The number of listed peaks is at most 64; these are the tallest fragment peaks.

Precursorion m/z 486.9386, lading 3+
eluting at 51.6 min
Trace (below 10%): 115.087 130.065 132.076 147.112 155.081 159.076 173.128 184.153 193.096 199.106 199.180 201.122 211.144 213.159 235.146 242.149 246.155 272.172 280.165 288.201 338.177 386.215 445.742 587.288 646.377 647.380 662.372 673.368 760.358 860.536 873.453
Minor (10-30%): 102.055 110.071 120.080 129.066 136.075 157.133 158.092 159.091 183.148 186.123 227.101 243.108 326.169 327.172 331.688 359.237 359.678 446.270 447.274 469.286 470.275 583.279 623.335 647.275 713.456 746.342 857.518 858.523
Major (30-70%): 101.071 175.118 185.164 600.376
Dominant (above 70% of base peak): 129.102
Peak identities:
| m/z | ion |
|---|---|
| 175.118 | y1 +R |
| 246.155 | y2 +A |
| 359.237 | y3 +L |
| 600.376 | y5 +LQ |
| 713.456 | y6 +L |
| 647.275 | b5 |
| 746.342 | b6 +V |
| 158.092 | y1-17 |
| 469.286 | y4-18 |
| 583.279 | b5-64 |
| 101.071 | imm(Q) |
| 102.055 | imm(E) |
Possible peptides:
- VM(+15.99)RDEVLLQLAR | 0.99
Modified residues: oxidation on M2 | Molecular formula: C62H111N19O19S | Theoretical neutral mass: 1457.8024 Da | Share of listed intensity explained: 27% | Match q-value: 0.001 | Protein match: Ribonuclease D (rnd, A0A0K2GC38) | Protein positions: 244-255 | Measured neutral mass: 1457.794 Da | Order taken from the database: V1-E5, L8-Q9

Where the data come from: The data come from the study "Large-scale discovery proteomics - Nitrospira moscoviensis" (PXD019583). Organism: Nitrospira moscoviensis. Recorded for this sample: run type: fraction series; strain: M-1; genome: NZ_CP011801.1; material: cells; medium: NOB mineral salts medium with nitrite; setting: membrane bioreactor, steady state; extract: soluble protein fraction, high pH reversed-phase fractionated; fraction: high pH fraction 6. Proteins were digested with trypsin. Acquisition was done on Q Exactive.